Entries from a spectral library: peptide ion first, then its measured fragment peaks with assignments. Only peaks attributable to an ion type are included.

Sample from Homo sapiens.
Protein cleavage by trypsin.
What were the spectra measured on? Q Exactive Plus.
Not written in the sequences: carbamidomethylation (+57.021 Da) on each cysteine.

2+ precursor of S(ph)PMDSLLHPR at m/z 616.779
158.093 3 y(1)-NH3
167.081 9 b(2)-H3PO4
175.119 25 y(1)
255.143 3 y(2)-NH3
272.171 47 y(2)
298.121 83 b(3)-H3PO4
344.129 3 internal-PMD
409.231 23 y(3)
413.148 10 b(4)-H3PO4
522.313 18 y(4)
533.274 11 y(9)^2+
567.789 37 p-H3PO4^2+
635.402 12 y(5)
722.430 43 y(6)
837.456 100 y(7)
968.497 18 y(8)
Reliability: near certain, 99%

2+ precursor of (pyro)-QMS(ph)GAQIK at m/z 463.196
129.102 82 y(1)-H2O
130.086 93 y(1)-NH3
147.113 78 y(1)
260.196 39 y(2)
293.170 26 y(6)-H3PO4^2+
369.122 100 b(4)-H3PO4
371.227 33 y(3)-NH3
440.159 34 b(5)-H3PO4
459.291 42 y(4)
516.315 27 y(5)
568.219 20 b(6)-H3PO4
585.334 28 y(6)-H3PO4
Reliability: near certain, 99%